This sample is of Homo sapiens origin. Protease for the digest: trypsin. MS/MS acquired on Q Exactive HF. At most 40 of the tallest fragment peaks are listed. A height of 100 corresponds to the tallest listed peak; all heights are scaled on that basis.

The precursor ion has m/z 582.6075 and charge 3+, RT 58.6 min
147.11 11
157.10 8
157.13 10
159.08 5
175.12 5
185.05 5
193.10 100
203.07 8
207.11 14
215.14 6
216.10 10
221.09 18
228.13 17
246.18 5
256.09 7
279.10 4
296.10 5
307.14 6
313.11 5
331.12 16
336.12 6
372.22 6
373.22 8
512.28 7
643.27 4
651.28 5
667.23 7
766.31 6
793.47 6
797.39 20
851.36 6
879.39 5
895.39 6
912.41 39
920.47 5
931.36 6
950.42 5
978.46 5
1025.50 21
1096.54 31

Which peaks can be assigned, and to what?
147.11 [y1], 246.18 [y2], 512.28 [y4], 797.39 [y7], 912.41 [y8], 1025.50 [y9], 1096.54 [y10], 221.09 [b2], 336.12 [b3], 895.39 [y8-NH3], 193.10 [a2], 157.10 [internal GV], 159.08 [internal SA], 185.05 [internal DS-H2O], 203.07 [internal DS], 216.10 [internal SAG], 228.13 [internal AGV], 279.10 [internal YD], 331.12 [internal DSAG]

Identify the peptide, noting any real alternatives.
GYDSAGVAIDGNNHEVK
Estimated probability: 0.99